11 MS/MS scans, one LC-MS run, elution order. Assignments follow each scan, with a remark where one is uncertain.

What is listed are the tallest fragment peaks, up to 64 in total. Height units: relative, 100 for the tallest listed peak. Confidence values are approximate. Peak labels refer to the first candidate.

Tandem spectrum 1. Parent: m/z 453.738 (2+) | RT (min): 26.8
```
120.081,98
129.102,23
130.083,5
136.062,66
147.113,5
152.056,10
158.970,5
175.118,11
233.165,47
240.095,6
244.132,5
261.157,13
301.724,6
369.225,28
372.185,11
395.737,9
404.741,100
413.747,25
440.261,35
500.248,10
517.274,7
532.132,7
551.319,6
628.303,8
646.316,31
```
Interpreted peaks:
| m/z | ion |
|---|---|
| 147.113 | y1+ +K |
| 517.274 | y4+ +QQN |
| 261.157 | b2+ +FL |
| 646.316 | b5+ +EQQ |
| 129.102 | y1-H2O+ |
| 244.132 | y2-NH3+ |
| 372.185 | b3-H2O+ |
| 500.248 | b4-H2O+ |
| 628.303 | b5-H2O+ |
| 233.165 | a2+ |
| 120.081 | F immonium |
Suggested sequence: FLEQQNK, probability 80%

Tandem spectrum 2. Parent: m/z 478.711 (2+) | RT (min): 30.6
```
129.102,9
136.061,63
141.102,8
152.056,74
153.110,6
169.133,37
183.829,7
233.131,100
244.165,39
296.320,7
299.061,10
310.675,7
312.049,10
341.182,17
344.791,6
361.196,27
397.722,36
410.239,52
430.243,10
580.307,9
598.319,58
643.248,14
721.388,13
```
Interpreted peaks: no ion series assigned
Suggested sequence: unknown

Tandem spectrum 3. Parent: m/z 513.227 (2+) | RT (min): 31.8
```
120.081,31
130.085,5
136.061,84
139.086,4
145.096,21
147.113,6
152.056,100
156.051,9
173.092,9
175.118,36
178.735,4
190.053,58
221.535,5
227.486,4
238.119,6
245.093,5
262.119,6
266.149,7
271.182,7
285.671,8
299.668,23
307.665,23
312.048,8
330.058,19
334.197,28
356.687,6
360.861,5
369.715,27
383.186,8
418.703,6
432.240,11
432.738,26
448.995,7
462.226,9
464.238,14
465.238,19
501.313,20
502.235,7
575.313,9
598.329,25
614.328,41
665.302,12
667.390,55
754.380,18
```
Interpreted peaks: no ion series assigned
Suggested sequence: unknown

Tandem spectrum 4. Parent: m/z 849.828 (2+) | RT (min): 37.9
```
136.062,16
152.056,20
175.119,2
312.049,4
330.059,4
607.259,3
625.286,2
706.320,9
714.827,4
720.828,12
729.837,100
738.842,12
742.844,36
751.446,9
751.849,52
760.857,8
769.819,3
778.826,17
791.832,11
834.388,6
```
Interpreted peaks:
| m/z | ion |
|---|---|
| 175.119 | y1+ +R |
| 607.259 | y6+ |
| 834.388 | y9+ +GGL |
Suggested sequence: TS[Phospho]C[Carbamidomethyl]RLS[Phospho]GGLGAGSC[Carbamidomethyl]R, probability 30% or T[Phospho]SC[Carbamidomethyl]RLS[Phospho]GGLGAGSC[Carbamidomethyl]R, probability 20% or T[Phospho]S[Phospho]C[Carbamidomethyl]RLSGGLGAGSC[Carbamidomethyl]R, probability 10%
Localization is not certain.

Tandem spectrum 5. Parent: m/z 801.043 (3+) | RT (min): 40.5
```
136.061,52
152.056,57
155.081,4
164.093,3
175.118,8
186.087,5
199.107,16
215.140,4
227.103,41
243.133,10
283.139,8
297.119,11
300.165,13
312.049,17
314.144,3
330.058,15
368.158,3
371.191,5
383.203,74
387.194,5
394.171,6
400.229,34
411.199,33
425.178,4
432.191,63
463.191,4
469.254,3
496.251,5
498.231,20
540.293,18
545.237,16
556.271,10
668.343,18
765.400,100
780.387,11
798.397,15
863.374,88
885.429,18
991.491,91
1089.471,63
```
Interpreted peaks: no ion series assigned
Suggested sequence: no peptide assigned

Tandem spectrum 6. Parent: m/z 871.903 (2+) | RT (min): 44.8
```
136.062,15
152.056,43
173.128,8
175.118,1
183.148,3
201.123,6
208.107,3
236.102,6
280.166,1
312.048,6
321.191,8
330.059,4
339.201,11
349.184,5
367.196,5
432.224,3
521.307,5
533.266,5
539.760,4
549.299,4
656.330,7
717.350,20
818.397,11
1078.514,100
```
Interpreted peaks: no ion series assigned
Suggested sequence: no confident match

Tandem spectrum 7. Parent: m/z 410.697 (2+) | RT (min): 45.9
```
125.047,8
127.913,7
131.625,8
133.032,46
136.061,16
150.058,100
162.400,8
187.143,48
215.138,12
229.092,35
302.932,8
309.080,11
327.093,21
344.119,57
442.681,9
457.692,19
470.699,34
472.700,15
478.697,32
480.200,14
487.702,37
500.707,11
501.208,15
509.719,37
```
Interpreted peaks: no ion series assigned
Suggested sequence: unidentified

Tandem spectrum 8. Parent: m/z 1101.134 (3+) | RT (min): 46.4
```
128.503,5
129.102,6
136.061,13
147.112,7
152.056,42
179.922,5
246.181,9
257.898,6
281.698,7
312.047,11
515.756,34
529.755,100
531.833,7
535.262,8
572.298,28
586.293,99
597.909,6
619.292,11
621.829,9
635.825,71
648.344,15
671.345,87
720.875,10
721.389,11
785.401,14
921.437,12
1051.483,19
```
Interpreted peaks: no ion series assigned
Suggested sequence: unknown

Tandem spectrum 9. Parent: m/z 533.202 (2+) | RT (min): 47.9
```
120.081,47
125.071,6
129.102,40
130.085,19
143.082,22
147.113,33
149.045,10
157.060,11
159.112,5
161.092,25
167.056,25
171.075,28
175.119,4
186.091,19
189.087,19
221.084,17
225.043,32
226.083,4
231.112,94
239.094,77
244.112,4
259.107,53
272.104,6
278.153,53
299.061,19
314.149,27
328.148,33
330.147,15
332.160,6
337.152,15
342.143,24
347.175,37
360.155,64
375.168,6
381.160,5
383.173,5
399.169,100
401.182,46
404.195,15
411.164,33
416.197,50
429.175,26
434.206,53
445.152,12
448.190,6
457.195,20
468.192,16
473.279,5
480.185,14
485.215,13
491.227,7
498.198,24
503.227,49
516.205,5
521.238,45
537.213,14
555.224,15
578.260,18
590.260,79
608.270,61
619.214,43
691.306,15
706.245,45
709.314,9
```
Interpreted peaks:
| m/z | ion |
|---|---|
| 147.113 | y1+ +K |
| 278.153 | y2+ +M |
| 445.152 | y3+ +S[Phospho] |
| 619.214 | y5+ +SS |
| 706.245 | y6+ +S |
| 259.107 | b2+ +[Gln->pyro-Glu]-QF |
| 360.155 | b3+ +T |
| 129.102 | y1-H2O+ |
| 130.085 | y1-NH3+ |
| 347.175 | y3-H3PO4+ |
| 434.206 | y4-H3PO4+ |
| 521.238 | y5-H3PO4+ |
| 608.270 | y6-H3PO4+ |
| 709.314 | y7-H3PO4+ |
| 342.143 | b3-H2O+ |
| 429.175 | b4-H2O+ |
| 516.205 | b5-H2O+ |
| 231.112 | a2+ |
| 332.160 | a3+ |
| 161.092 | internal TS-CO |
| 171.075 | internal TS-H2O |
| 189.087 | internal TS |
| 120.081 | F immonium |
Suggested sequence: [Gln->pyro-Glu]-QFTSSSS[Phospho]MK, probability 98%

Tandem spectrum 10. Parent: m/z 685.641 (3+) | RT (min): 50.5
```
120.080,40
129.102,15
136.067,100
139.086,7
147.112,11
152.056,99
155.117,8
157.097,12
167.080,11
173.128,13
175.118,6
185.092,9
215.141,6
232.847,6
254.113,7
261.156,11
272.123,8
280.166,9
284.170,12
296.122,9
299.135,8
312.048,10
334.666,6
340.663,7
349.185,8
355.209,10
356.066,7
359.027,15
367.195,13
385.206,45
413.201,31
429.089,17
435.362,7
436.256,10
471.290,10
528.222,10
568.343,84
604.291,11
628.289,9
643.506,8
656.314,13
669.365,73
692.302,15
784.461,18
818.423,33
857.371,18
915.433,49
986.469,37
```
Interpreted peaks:
| m/z | ion |
|---|---|
| 147.112 | y1+ +K |
| 261.156 | y2+ +N |
| 471.290 | y4+ +PL |
| 568.343 | y5+ +P |
| 413.201 | b4+ |
| 628.289 | b6+ +QS |
| 129.102 | y1-H2O+ |
| 185.092 | a2+ |
| 272.123 | a3+ |
| 385.206 | a4+ |
Suggested sequence: [Gln->pyro-Glu]-QTSIQSPSSY[Phospho]GNSSPPLNK, probability 35% or [Gln->pyro-Glu]-QTSIQSPSSYGNSS[Phospho]PPLNK, probability 35% or [Gln->pyro-Glu]-QTSIQSPSSYGNS[Phospho]SPPLNK, probability 10%
Localization is not certain.

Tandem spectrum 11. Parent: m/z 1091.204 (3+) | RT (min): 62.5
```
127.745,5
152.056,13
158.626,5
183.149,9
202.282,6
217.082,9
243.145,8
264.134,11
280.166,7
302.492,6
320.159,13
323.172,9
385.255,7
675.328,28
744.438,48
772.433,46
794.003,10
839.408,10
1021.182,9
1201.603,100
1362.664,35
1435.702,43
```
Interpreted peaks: no ion series assigned
Suggested sequence: unassigned

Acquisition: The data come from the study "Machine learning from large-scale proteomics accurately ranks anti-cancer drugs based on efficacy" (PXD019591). The specimen is from Homo sapiens. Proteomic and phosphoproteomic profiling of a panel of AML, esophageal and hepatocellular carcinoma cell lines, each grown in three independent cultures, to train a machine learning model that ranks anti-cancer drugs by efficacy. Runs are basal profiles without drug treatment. The sample: material: cancer cell line. Protease: trypsin. Instrument used: Q Exactive Plus.